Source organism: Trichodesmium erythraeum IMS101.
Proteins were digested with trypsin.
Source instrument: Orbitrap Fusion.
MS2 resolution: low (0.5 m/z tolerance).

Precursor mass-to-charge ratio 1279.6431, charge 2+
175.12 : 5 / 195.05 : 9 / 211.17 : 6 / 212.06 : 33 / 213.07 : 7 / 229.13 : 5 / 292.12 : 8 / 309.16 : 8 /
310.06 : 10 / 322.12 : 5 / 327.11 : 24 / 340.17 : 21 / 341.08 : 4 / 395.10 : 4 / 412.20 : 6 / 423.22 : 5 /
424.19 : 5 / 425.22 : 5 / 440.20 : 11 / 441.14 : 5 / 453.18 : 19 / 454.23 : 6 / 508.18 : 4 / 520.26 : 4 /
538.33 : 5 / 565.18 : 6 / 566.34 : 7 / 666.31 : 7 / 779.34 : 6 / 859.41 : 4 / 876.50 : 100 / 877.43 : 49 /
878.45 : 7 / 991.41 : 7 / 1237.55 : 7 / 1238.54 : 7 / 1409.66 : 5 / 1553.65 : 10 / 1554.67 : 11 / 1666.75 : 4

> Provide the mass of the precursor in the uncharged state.
Evaluating 2 × (m/z − 1.00728) gives 2557.272 Da.

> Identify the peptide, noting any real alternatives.
NPDIPLELLGSGDFVDPITNEFR (99%)

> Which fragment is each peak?
175.12,y1
195.05,b2-NH3
212.06,b2
309.16,b3-H2O
310.06,b3-NH3
322.12,y2
327.11,b3
412.20,a4
423.22,b4-NH3
440.20,b4
520.26,b5-NH3
565.18,y4
666.31,y5
859.41,y7-NH3
876.50,y7
877.43,y7 isotope
991.41,y8
1237.55,y10
1409.66,y12
1553.65,y14
1554.67,y14 isotope
1666.75,y15

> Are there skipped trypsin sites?
None present.

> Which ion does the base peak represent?
m/z 876.50 is assigned as y7, that is, the last 7 residues (PITNEFR), charge 1+.

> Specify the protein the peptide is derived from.
peptidylprolyl isomerase (Tery_2704, Q111D1), residues 74 to 96.